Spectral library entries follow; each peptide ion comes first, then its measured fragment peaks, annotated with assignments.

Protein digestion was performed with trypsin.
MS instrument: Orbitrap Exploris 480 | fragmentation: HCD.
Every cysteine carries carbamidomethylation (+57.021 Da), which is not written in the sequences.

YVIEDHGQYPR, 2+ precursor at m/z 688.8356
101.0709	7	imm Q
110.0712	11	imm H
129.1022	11	?
133.0430	8	?
133.0606	4	?
136.0756	49	imm Y
147.1126	8	?
175.1188	12	y(1)
185.1646	5	?
186.0869	4	GQ internal
215.1387	4	IE-CO internal
230.1133	6	?
235.1193	4	?
235.1440	91	a(2)
243.1339	6	IE internal
255.1448	9	y(2)-NH3
260.1965	4	?
263.1388	75	b(2)
272.1713	24	y(2)
297.1180	4	?
327.1299	5	?
340.1527	5	IED-H2O internal
344.1612	4	?
358.1615	9	IED internal
376.2233	10	b(3)
379.1910	14	y(6)^2+
435.2362	9	y(3)
436.7037	14	y(7)^2+
492.2187	13	y(8)-H2O^2+
499.2998	9	?
501.2249	20	y(8)^2+
505.2660	4	b(4)
548.7590	5	y(9)-H2O^2+
553.2699	8	?
557.7673	100	y(9)^2+
563.2934	6	y(4)
573.3114	6	?
588.2433	6	?
594.2010	5	?
607.3013	25	y(10)^2+
620.3134	46	y(5)
655.2342	7	?
660.3264	4	?
670.2856	5	?
671.2964	9	?
672.2601	15	?
679.8276	18	precursor-H2O^2+
699.4179	6	?
707.2931	4	?
729.3573	6	?
757.3718	64	y(6)
764.3088	4	?
797.3691	4	?
814.3750	4	b(7)
872.4001	46	y(7)
924.5317	14	?
942.4325	7	b(8)
983.4306	5	y(8)-H2O
1001.4434	68	y(8)
1084.5562	4	?
1097.4896	4	?
1105.5072	12	?
1114.5272	79	y(9)
1213.5901	4	y(10)
Confidence: 99%